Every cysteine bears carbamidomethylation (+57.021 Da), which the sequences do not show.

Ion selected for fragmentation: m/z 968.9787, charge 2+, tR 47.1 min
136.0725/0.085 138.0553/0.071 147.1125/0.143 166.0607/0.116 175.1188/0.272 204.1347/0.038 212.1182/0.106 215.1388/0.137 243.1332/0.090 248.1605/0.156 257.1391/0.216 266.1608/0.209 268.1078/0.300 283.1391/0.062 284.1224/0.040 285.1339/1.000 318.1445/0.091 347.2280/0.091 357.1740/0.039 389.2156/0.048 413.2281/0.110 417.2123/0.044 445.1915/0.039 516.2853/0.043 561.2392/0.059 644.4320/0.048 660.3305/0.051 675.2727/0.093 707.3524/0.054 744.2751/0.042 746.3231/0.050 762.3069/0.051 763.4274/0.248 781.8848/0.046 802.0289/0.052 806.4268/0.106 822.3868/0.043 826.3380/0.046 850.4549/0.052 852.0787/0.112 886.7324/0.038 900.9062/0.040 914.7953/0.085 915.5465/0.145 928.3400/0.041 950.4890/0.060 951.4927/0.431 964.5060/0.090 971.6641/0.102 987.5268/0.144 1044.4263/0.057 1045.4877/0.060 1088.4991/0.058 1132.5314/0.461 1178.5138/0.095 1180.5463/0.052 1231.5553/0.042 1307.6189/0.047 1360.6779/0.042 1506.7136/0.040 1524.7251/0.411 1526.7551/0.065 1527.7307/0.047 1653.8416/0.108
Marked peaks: y(1) = 147.1125 | y(2) = 248.1605 | y(3) = 347.2280 | y(7) = 763.4274 | y(8) = 850.4549 | y(9) = 964.5060 | y(14) = 1524.7251 | b(2) = 285.1339 | b(3) = 413.2281 | y(14)-H2O = 1506.7136 | a(2) = 257.1391 | internal PGE = 284.1224 | internal PGY = 318.1445 | internal PGYV = 417.2123 | internal PGENYN = 675.2727
Ranking:
1. FHKPGENYNSPGYVVTK (confidence 0.99)
Modified residues: none; Precursor error: -2.6 ppm; Matched intensity: 38%; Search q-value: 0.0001; Measured neutral mass: 1935.943 Da

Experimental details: The sample was obtained from Schistosoma mansoni. Sample details: material: male head; time: adult, 45 days after mouse infection; sex: male. Proteins were subjected to digestion with trypsin.